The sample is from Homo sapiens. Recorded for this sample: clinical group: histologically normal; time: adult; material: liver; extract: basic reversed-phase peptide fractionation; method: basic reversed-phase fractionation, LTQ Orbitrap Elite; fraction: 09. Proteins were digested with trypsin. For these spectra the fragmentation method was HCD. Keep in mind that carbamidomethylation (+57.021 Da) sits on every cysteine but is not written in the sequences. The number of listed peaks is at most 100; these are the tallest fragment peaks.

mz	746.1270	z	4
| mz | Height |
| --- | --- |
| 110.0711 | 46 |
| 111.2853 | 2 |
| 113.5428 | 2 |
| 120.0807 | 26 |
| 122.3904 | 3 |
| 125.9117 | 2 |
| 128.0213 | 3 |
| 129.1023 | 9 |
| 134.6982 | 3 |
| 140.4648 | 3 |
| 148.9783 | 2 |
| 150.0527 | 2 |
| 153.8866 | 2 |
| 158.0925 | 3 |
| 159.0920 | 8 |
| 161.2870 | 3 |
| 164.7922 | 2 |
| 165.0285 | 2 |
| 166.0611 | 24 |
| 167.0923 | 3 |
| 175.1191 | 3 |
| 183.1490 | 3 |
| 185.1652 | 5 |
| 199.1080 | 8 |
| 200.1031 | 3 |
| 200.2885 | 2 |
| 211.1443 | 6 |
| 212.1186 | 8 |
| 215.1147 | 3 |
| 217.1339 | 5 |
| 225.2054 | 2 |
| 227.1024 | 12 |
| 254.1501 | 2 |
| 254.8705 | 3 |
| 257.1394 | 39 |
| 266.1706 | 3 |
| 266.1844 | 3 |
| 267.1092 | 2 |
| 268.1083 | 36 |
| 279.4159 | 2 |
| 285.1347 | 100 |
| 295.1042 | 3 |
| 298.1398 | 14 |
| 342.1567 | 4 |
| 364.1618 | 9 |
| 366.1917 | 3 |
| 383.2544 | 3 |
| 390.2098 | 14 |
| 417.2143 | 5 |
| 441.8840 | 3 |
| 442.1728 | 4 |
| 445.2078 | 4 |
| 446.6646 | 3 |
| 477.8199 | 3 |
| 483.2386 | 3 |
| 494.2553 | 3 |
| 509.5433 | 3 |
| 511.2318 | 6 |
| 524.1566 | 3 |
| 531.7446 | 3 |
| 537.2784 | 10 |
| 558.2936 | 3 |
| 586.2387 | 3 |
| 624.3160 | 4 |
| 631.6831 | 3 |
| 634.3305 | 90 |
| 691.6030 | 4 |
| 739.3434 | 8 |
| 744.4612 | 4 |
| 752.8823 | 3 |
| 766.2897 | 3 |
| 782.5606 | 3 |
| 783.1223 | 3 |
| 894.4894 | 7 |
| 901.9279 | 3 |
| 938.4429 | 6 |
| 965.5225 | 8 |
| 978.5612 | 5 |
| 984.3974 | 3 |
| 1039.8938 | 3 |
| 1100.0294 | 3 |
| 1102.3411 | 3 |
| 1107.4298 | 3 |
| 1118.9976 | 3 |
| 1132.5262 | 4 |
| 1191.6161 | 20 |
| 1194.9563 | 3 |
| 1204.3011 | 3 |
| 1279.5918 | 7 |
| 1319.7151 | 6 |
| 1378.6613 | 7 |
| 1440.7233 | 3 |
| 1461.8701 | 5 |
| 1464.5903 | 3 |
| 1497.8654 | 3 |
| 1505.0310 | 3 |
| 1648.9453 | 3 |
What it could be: {"FHPEHFLDAQGHFVKPEAFLPFSAGR": "90%"}
Elemental formula: C142H197N37O35
Calculated monoisotopic mass: 2980.4773 Da
Error: +0.5 ppm
Neutral mass: 2980.479 Da
Fragment ions: 175.12 -> y1; 390.21 -> y4; 537.28 -> y5; 634.33 -> y6; 894.49 -> y8; 965.52 -> y9; 1191.62 -> y11; 1319.72 -> y12; 285.13 -> b2; 511.23 -> b4; 1279.59 -> b11; 158.09 -> y1-NH3; 215.11 -> y2-NH3; 257.14 -> a2; 483.24 -> a4; 183.15 -> int LP-CO; 199.11 -> int PE-CO; 200.10 -> int AQ; 211.14 -> int LP; 227.10 -> int PE; 267.11 -> int EH; 298.14 -> int PEA; 342.16 -> int GHF; 364.16 -> int HPE; 445.21 -> int PEAF; 558.29 -> int PEAFL; 624.32 -> int PEHFL; 739.34 -> int PEHFLD; 110.07 -> H immonium; 120.08 -> F immonium